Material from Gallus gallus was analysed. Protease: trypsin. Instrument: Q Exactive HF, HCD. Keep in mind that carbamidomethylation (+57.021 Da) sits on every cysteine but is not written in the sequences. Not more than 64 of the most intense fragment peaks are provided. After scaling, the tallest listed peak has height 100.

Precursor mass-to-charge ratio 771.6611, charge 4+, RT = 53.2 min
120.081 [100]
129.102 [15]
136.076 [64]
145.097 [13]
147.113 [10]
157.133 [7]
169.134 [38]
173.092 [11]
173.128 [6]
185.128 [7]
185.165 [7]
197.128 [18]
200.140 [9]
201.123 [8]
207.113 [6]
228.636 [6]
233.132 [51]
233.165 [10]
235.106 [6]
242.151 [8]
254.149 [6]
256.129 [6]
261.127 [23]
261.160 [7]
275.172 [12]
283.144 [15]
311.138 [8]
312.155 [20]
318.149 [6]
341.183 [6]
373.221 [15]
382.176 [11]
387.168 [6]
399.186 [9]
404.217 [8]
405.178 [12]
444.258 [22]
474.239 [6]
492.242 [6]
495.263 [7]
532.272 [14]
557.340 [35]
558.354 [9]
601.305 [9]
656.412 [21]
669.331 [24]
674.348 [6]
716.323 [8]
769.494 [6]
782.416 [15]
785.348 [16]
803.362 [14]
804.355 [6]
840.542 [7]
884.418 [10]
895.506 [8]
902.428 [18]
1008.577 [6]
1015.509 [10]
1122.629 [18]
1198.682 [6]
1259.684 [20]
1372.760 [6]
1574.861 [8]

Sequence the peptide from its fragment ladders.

Neutral mass 3082.615 Da (precursor m/z 771.6611, 4+).

For the y series, read from the C-terminus and start from water plus a proton (19.018):
y1 147.113: +128.095 = K
y? 275.172: +128.059 = a gap consistent with Q, or A + G
y? 404.217: +129.045 = E
y? 532.272: +128.055 = Q
y? 669.331: +137.059 = H
y? 782.416: +113.085 = L/I
y? 895.506: +113.090 = L/I
y? 1008.577: +113.071 = L/I
y? 1122.629: +114.052 = N
y? 1259.684: +137.055 = H
y? 1372.760: +113.076 = L/I
y? 1574.861: +202.101 = a gap consistent with T + T
Going from the last y ion to the whole peptide (MH+): 1508.76 = unidentified residues

b ladder from the N-terminus, baseline proton = 1.007:
b2 261.127: +260.120 = a gap consistent with L/I + M(+15.99), or P + Y
b3 318.149: +57.022 = G
b4 405.178: +87.029 = S
b6 601.305: +196.127 = a gap consistent with P + V
b7 716.323: +115.018 = D
b8 803.362: +87.039 = S
b9 902.428: +99.066 = V
b10 1015.509: +113.081 = L/I

From b 1015.509, y 1574.861 and the neutral mass: 494.26 = unidentified residues

Reading, N- to C-terminus: <gap 260.120>GS<gap 196.127>DSVL<gap 494.26><gap 202.101>LHNLLLHQE<gap 128.059>K (unresolved stretches are given as masses). Leu and Ile weigh the same, so both are written L.

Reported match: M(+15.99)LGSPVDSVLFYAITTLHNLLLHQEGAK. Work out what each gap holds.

260.120 Da is M(+15.99)L, whose residues add up to 260.119.
196.127 Da is PV, whose residues add up to 196.121.
494.26 Da is FYAI, whose residues add up to 494.253.
202.101 Da is TT, whose residues add up to 202.095.
128.059 Da is GA, whose residues add up to 128.059.
Whole peptide: calculated 3082.616 Da, measured 3082.615.

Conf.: 0.99
Identified fragments:
120.081: imm F
129.102: y1-18
136.076: imm Y
147.113: y1
157.133: internal AI-28
185.128: internal AI
197.128: b2-64
200.140: y2-18
201.123: y2-17
207.113: internal YA-28
233.132: a2
233.165: internal LF-28
235.106: internal YA
254.149: b3-64
261.127: b2
261.160: internal LF
275.172: y3
283.144: internal FY-28
311.138: internal FY
312.155: internal PVD
318.149: b3
341.183: b4-64
382.176: internal FYA
387.168: b4-18
399.186: internal SPVD
404.217: y4
405.178: b4
495.263: internal LFYA
532.272: y5
601.305: b6
669.331: y6
716.323: b7
782.416: y7
785.348: b8-18
803.362: b8
884.418: b9-18
895.506: y8
902.428: b9
1008.577: y9
1015.509: b10
1122.629: y10
1259.684: y11
1372.760: y12
1574.861: y14